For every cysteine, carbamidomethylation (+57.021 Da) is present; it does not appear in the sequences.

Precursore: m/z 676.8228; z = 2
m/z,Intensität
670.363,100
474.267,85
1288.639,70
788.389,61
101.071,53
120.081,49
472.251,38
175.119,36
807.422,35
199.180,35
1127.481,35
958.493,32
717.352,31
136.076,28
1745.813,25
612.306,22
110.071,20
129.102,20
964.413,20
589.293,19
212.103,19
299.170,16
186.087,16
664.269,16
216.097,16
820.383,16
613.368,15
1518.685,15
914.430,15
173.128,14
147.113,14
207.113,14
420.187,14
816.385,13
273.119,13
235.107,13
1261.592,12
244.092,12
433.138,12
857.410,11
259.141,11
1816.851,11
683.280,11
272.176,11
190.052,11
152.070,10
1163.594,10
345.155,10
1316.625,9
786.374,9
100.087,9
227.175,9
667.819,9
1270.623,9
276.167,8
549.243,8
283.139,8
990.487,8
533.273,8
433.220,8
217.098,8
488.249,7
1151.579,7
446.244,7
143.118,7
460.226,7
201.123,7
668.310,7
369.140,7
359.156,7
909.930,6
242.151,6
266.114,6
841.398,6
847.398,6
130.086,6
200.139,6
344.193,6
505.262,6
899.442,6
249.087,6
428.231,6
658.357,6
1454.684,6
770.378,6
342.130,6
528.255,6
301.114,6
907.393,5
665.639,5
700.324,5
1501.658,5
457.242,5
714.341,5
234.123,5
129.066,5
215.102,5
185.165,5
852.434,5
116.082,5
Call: (+42.01)-M(+15.99)QDIHPIGGGGGR
Probability correct: 0.99
Modifications: acetylation on the N-terminus and oxidation on M1 | Calculated monoisotopic mass: 1351.6303 Da | Intensity explained: 21% | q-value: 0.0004 | Neutral mass: 1351.631 Da | Residues the ladder does not order: Q2-D3, P6-I7
Ion assignments: 175.119 y1; 460.226 y6; 670.363 y8; 807.422 y9; 1163.594 y12; 190.052 b1; 433.138 b3; 683.280 b5; 369.140 b3-CH4SO; 667.819 precursor-H2O++; 668.310 precursor-NH3++; 101.071 Q immonium; 110.071 H immonium

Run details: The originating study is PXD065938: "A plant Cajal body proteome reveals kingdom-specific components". Sample source (organism): Nicotiana benthamiana. Conditions of this sample: material: leaf nuclear fractions and isolated Cajal bodies; extract: fluorescence-activated sorted nuclei and particles, crosslink reversed; method: label-free, Orbitrap Exploris 480, top20 HCD; pooled peak list. Peptides were generated by digestion with trypsin. The software merged each recognised isotope cluster into one peak at charge 1.